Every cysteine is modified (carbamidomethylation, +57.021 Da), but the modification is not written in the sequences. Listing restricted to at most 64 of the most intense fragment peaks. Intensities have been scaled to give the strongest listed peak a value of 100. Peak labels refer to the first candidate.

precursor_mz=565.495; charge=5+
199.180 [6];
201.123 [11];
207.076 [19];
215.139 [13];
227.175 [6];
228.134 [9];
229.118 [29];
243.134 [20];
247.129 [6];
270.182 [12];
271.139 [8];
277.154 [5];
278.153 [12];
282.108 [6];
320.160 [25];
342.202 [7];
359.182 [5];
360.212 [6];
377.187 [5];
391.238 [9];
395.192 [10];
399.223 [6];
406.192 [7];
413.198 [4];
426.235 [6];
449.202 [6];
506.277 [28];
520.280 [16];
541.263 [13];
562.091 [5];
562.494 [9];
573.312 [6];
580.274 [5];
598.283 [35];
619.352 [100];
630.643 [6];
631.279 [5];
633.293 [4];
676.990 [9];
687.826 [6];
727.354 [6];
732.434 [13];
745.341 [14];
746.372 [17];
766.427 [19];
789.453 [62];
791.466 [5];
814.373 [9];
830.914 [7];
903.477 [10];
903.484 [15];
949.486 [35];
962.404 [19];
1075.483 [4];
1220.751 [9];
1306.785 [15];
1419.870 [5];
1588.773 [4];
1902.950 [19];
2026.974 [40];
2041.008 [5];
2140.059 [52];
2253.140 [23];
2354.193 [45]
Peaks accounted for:
ion	m/z
internal DLL	342.202
y4	506.277
p-NH3^5	562.091
y9^2	573.312
y15^3	630.643
y6	766.427
b14-H2O^2	830.914
y7	903.484
b16-H2O	1902.950
y16	2026.974
b17-NH3	2041.008
y17	2140.059
y18	2253.140
y19	2354.193
Candidate: QDLLTLLHNTREEDIEHFITMVR
Chance of being right: 0.90
Formula: C123H199N35O39S | Calculated monoisotopic mass: 2822.4385 Da | Bond coverage: 9 of 22 | Protein: Enoyl-CoA delta isomerase 1, mitochondrial (NEMVEDRAFT_v1g202352, A7RUH9) | Organism: Nematostella vectensis | Order taken from the database: Q1-L4, N9-D14, I15-E16, F18-I19, T20-R23

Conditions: Species: Nematostella vectensis. Proteins were digested with trypsin. Which instrument? Q Exactive. Fragment peaks have been charge-reduced to 1+ wherever their charge could be determined.